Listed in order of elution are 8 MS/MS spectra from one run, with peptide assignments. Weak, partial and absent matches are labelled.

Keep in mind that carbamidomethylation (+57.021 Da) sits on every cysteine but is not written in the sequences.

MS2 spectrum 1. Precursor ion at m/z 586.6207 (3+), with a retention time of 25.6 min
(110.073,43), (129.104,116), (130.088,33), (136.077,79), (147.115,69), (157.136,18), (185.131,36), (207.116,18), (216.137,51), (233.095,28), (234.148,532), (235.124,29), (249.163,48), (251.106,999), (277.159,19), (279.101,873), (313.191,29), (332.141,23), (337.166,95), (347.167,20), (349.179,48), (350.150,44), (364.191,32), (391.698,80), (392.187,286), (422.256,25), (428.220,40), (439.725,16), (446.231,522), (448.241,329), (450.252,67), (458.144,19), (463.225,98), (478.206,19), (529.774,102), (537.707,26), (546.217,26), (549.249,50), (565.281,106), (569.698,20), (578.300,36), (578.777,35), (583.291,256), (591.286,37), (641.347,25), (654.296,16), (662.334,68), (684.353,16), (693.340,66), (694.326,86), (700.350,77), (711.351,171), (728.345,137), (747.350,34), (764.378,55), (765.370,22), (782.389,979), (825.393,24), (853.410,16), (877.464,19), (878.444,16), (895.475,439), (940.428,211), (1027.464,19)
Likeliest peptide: unassigned

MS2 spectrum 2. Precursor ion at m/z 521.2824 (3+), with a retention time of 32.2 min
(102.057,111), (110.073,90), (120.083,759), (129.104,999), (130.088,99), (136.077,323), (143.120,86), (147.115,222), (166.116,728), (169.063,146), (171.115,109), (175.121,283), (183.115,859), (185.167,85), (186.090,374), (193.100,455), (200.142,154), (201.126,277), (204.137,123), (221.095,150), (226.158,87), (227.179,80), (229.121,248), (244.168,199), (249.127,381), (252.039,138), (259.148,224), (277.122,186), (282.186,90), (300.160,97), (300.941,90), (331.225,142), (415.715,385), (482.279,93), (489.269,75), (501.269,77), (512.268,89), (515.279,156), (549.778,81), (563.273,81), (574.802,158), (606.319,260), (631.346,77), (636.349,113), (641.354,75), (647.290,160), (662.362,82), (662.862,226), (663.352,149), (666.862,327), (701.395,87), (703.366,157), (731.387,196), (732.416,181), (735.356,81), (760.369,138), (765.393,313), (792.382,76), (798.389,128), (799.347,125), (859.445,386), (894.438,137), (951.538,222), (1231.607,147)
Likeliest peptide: VEAIFNSKPEDRR selected as M+1
Match confidence: 0.99
Fragment assignments: 120.083: imm(F), 166.116: y2++, 666.862: y11++, 175.121: y1+, 201.126: a2+, 229.121: b2+, 731.387: y12++, 574.802: y9++, 515.279: parent-NH3+++, 331.225: y2+, 102.057: imm(E), 300.160: b3+, 501.269: y8++, 631.346: y10++

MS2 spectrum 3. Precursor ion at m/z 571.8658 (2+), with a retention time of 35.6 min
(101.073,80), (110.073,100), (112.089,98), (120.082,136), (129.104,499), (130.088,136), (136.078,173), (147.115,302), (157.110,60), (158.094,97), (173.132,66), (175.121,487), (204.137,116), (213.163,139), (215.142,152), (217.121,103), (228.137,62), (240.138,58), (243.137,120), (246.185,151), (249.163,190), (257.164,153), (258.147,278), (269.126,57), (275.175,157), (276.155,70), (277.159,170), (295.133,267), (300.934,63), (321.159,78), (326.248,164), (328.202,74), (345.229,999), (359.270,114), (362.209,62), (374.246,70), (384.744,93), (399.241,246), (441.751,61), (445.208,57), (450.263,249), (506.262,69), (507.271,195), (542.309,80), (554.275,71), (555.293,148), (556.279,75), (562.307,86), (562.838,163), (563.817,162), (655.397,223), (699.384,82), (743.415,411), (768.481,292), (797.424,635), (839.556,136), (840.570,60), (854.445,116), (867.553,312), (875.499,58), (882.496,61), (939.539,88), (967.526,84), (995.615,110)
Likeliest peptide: RGVAGTILVQK selected as M+1
Match confidence: 0.99
Fragment assignments: 129.104: y1-H2O+, 867.553: b9+, 147.115: y1+, 768.481: b8+, 258.147: y2-NH3+, 655.397: b7+, 326.248: int ILV, 275.175: y2+, 257.164: y2-H2O+, 130.088: y1-NH3+, 839.556: a9+, 995.615: b10+, 112.089: imm(R-NH3), 384.744: b8++, 101.073: imm(Q), 542.309: b6+, 328.202: b7++, 374.246: y3+, 228.137: int GVA

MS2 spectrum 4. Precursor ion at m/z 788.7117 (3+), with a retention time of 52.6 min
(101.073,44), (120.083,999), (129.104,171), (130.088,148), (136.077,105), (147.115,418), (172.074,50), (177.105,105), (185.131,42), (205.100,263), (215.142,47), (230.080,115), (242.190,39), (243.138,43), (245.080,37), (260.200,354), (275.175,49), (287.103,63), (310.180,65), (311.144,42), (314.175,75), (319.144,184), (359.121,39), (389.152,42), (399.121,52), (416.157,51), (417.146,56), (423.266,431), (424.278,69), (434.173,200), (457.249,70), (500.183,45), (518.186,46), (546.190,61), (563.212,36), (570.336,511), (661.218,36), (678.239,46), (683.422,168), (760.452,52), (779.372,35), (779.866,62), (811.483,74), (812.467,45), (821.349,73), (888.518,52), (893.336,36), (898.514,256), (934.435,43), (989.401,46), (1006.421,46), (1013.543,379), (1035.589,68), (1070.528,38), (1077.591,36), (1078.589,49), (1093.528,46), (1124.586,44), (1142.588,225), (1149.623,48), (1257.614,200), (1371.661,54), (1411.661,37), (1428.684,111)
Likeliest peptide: M[Oxidation]QHFNFLTQEEENQIFYK selected as M+2
Match confidence: 0.90
Fragment assignments: 120.083: imm(F), 570.336: y4+, 147.115: y1+, 129.104: y1-H2O+, 130.088: y1-NH3+, 1428.684: y11+, 136.077: imm(Y), 821.349: b6+, 457.249: y3+, 310.180: y2+, 101.073: imm(Q), 934.435: b7+, 1070.528: y8+, 1411.661: y11-NH3+

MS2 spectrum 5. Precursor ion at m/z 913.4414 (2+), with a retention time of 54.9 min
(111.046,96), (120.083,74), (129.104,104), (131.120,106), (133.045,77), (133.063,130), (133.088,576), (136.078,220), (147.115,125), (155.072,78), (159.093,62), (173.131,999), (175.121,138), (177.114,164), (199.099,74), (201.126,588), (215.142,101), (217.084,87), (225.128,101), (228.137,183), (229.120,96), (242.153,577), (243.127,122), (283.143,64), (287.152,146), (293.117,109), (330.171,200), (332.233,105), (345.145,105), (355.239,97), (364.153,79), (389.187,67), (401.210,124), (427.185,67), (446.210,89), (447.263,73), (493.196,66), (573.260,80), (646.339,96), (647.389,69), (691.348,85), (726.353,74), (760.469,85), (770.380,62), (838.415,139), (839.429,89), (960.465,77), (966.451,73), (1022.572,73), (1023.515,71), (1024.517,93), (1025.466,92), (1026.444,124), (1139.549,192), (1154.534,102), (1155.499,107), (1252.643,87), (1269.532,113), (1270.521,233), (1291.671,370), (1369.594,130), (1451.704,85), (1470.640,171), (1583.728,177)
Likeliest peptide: DISEQIDSVFNSNTQK selected as M+1
Match confidence: 0.85
Fragment assignments: 201.126: a2+, 1139.549: y10+, 838.415: y7+, 147.115: y1+, 129.104: y1-H2O+, 229.120: b2+, 1024.517: y9+, 1252.643: y11+, 691.348: y6+, 573.260: b5+, 120.083: imm(F), 427.185: b4-H2O+

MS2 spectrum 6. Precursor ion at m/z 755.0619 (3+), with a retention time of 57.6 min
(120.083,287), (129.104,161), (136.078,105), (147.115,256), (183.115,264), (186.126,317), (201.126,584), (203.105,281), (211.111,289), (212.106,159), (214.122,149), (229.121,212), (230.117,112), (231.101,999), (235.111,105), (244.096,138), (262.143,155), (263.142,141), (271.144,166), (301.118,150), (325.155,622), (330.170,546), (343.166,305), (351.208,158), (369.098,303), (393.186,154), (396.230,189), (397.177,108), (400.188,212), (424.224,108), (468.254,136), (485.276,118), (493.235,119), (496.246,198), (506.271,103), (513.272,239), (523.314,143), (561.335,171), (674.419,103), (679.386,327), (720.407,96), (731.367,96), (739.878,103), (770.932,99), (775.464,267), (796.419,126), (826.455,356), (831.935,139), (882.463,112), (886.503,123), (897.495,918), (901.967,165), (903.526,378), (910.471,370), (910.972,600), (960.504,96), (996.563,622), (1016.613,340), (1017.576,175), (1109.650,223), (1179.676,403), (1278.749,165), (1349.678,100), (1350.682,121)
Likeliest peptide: EVNVGTAIQTENEIKEIMDK selected as M+2
Match confidence: 0.35
Next best: EVNVGTAIQTEN[Deamidated]EIKEIMDK selected as M+1 0.30; EVNVGTAIQ[Deamidated]TENEIKEIMDK selected as M+1 0.25
The extra dalton could be deamidation or an isotope peak.
Fragment assignments for the first candidate: 325.155: b3-H2O+, 910.972: y16++ iso1, 201.126: a2+, 910.471: y16++, 343.166: b3+, 211.111: b2-H2O+, 147.115: y1+, 229.121: b2+, 271.144: int NVG, 129.104: y1-H2O+, 212.106: int GTA-H2O, 262.143: y2+, 393.186: y3+, 1350.682: y11+ iso1, 485.276: int NEIK, 230.117: int GTA, 424.224: b4-H2O+, 506.271: y4+, 1349.678: y11+

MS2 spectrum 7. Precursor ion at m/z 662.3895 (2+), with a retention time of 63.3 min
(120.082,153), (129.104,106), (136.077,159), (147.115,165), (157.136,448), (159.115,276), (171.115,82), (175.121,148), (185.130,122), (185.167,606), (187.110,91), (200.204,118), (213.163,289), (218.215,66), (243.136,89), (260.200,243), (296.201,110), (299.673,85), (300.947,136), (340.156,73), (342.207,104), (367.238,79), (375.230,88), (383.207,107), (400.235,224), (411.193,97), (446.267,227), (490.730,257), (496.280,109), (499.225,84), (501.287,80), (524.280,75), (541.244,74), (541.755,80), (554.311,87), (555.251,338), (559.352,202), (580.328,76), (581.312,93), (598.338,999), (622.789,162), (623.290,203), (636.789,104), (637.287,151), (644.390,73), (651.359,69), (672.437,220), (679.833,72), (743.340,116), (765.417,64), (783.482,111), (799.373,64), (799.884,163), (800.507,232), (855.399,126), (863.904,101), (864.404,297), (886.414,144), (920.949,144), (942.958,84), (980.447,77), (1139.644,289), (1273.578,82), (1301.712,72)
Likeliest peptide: ALN[Ammonia-loss]IEQIIADLK
Match confidence: 0.70
Fragment assignments: 157.136: a2+, 1139.644: y10+, 260.200: y2+, 446.267: y4+, 672.437: y6+, 559.352: y5+, 147.115: y1+, 185.130: b2+, 496.280: a5+, 129.104: y1-H2O+, 375.230: y3+, 524.280: b5+, 340.156: int N[Ammonia-loss]IE, 765.417: b7+

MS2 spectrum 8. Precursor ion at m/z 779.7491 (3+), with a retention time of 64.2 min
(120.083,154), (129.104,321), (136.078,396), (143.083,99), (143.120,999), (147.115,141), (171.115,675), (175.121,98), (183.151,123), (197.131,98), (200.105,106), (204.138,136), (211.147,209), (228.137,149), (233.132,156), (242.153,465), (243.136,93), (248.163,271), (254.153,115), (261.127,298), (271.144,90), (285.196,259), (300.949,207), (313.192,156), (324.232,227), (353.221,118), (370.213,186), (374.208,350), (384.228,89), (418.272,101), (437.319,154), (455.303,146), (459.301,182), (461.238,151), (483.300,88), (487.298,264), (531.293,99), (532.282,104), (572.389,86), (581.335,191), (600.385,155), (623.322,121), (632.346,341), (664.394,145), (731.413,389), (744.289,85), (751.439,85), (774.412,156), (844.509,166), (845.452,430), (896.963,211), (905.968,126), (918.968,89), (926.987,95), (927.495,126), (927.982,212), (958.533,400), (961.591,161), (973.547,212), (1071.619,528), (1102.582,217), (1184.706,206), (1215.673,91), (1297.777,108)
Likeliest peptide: LKFEEAM[Oxidation]QQLEEIVTNLER selected as M+1
Match confidence: 0.85
Fragment assignments: 845.452: y14++, 731.413: y6+, 632.346: y5+, 1102.582: y9+, 973.547: y8+, 844.509: y7+, 120.083: imm(F), 531.293: y4+, 175.121: y1+, 1215.673: y10+

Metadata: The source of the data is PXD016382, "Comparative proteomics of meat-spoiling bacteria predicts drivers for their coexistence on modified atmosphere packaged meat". Sample conditions: material: bacterial cells; medium: meat simulation medium; time: exponential growth phase. Peptides were produced with trypsin as the protease. Instrument and fragmentation method: Q Exactive HF-X, HCD.